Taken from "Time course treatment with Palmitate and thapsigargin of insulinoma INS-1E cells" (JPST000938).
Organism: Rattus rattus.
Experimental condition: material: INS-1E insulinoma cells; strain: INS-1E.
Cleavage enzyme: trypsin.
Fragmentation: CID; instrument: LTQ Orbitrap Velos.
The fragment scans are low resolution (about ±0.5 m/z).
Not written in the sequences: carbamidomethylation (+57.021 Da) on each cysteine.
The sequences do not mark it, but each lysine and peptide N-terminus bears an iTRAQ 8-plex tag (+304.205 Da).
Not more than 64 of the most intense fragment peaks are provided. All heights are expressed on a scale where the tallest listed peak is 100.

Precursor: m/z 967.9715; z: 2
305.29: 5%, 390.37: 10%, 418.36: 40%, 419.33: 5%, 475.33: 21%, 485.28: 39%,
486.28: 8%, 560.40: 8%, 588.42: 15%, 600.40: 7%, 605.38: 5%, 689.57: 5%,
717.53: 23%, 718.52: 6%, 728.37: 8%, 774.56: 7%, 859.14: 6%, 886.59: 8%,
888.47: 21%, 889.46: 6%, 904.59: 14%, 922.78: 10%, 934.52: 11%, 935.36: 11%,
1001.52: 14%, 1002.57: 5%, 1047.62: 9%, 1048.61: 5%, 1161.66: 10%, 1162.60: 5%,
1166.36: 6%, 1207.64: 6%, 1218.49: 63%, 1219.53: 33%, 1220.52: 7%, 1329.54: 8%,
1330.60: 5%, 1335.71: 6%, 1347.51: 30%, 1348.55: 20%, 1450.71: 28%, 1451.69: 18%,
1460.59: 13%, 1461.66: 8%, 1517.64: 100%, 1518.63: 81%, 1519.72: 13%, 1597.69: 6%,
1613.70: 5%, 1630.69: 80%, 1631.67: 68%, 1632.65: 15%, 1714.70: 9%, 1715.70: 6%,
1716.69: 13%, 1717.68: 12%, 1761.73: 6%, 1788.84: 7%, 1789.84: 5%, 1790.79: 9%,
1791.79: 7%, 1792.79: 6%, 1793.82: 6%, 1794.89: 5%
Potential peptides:
1) IGLEGCLCQDFYR (0.99)
Modifications: only the fixed ones; Chemical formula: C77[13C]7H131N22[15N]O25S2; Error: -2.5 ppm; Matched intensity: 67%; Bond coverage: 11 of 12; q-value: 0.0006; Neutral mass: 1933.928 Da; Order not shown by the fragments: Y12-R13
Matched peaks: 485.28 y3 | 600.40 y4 | 728.37 y5 | 888.47 y6 | 1001.52 y7 | 1161.66 y8 | 1218.49 y9 | 1347.51 y10 | 1460.59 y11 | 1517.64 y12 | 418.36 b1 | 475.33 b2 | 588.42 b3 | 717.53 b4 | 774.56 b5 | 934.52 b6 | 1047.62 b7 | 1207.64 b8 | 1335.71 b9 | 1450.71 b10 | 1597.69 b11 | 1329.54 y10-H2O | 390.37 a1 | 560.40 a3 | 689.57 a4 | 419.33 b1 isotope | 486.28 y3 isotope | 718.52 b4 isotope | 889.46 y6 isotope | 1002.57 y7 isotope | 1048.61 b7 isotope | 1162.60 y8 isotope | 1219.53 y9 isotope | 1348.55 y10 isotope | 1451.69 b10 isotope | 1461.66 y11 isotope | 1518.63 y12 isotope